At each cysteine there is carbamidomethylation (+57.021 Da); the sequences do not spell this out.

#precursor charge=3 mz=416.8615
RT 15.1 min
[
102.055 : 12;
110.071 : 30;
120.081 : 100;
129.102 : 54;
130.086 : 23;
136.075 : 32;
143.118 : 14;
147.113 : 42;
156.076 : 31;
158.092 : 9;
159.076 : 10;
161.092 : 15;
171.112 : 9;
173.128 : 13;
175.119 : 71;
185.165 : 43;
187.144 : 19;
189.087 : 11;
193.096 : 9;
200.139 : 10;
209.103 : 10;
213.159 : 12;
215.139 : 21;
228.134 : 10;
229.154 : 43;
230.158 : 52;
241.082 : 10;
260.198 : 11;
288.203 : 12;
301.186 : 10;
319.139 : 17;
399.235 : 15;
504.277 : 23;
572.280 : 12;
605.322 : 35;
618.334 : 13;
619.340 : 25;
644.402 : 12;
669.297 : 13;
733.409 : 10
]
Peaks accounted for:
imm F 120.081
y1-18 129.102
y1 147.113
imm H 110.071
y1-17 130.086
y5 669.297
a1 102.055
b2-18 241.082
Ranked matches:
- EEAHLNTCFK: uncertain, 60%

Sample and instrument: The sample was taken from Arabidopsis thaliana. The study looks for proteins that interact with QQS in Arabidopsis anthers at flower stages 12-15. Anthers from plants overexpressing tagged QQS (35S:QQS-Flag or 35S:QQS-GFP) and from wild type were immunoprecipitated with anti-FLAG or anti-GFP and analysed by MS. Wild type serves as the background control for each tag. Recorded for this sample: material: anthers; time: flower stage 12-15; genotype: QQS overexpression (35S:QQS-Flag); extract: anti-FLAG immunoprecipitation. Protease used: trypsin. Instrument: LTQ; fragmentation: HCD.